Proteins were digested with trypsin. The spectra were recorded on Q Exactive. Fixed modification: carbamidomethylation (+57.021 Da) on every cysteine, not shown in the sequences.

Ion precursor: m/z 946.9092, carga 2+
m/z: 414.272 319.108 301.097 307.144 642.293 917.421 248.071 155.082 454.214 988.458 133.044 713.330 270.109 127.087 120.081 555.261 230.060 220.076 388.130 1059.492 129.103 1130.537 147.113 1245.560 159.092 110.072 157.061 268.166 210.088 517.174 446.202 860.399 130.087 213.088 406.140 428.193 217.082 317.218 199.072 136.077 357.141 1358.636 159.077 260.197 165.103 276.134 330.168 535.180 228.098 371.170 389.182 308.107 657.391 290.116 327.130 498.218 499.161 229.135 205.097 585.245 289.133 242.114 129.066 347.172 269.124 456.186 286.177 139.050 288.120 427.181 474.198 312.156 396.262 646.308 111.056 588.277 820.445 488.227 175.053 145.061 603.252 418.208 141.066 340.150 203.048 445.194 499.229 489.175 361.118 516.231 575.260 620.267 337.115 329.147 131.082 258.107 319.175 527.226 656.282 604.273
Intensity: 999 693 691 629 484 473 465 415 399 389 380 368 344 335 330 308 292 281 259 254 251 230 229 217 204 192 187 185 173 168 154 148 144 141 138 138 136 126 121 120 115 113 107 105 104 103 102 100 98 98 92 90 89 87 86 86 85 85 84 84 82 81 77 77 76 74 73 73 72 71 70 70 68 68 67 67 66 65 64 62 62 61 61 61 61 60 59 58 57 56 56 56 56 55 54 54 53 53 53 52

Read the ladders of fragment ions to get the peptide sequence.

The precursor appears at m/z 946.9092 with charge 2+; its neutral mass is 1891.804 Da.

y ladder (C-terminus first), start = water + proton (19.018):
y1 147.113: +128.095 = K
y2 307.144: +160.031 = C(+57.02)
y3 454.214: +147.070 = F
y4 555.261: +101.047 = T
y5 642.293: +87.032 = S
y6 713.330: +71.037 = A
y7 860.399: +147.069 = F
y8 917.421: +57.022 = G
y9 988.458: +71.037 = A
y10 1059.492: +71.034 = A
y11 1130.537: +71.045 = A
y12 1245.560: +115.023 = D
y13 1358.636: +113.076 = L/I
Delta mass, final y ion to intact peptide (MH+): 534.18 = residues left unassigned

b ions: N-terminus first, starting mass one proton (1.007):
b2 248.071: +247.064 = a gap that could be C(+57.02) + S
b3 319.108: +71.037 = A
b4 406.140: +87.032 = S
b5 535.180: +129.040 = E

From these steps alone: <gap 247.064>ASELDAAAGFASTFCK. L = Leu or Ile.

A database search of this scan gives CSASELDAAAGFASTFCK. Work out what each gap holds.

C(+57.02)S weighs 247.063, for the gap of 247.064.
Whole peptide: calculated 1891.808 Da, measured 1891.804.

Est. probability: 99%
Fragment matches: 120.081 imm F, 129.066 int AG, 129.103 y1-H2O, 130.087 y1-NH3, 131.082 int SA-CO, 133.044 a1, 141.066 int SA-H2O, 147.113 y1, 159.077 int SA, 199.072 int SE-H2O, 205.097 int GF, 217.082 int SE, 220.076 a2, 230.060 b2-H2O, 248.071 b2, 258.107 int DAA, 270.109 int ASE-H2O, 276.134 int AGF, 288.120 int ASE, 289.133 y2-H2O, 290.116 y2-NH3, 301.097 b3-H2O, 307.144 y2, 308.107 int FC, 312.156 int SEL-H2O, 319.108 b3, 329.147 int DAAA, 330.168 int SEL, 347.172 int AAGF, 388.130 b4-H2O, 406.140 b4, 445.194 int SELD, 454.214 y3, 517.174 b5-H2O, 535.180 b5, 555.261 y4, 642.293 y5, 713.330 y6, 860.399 y7, 917.421 y8, 988.458 y9, 1059.492 y10, 1130.537 y11, 1245.560 y12, 1358.636 y13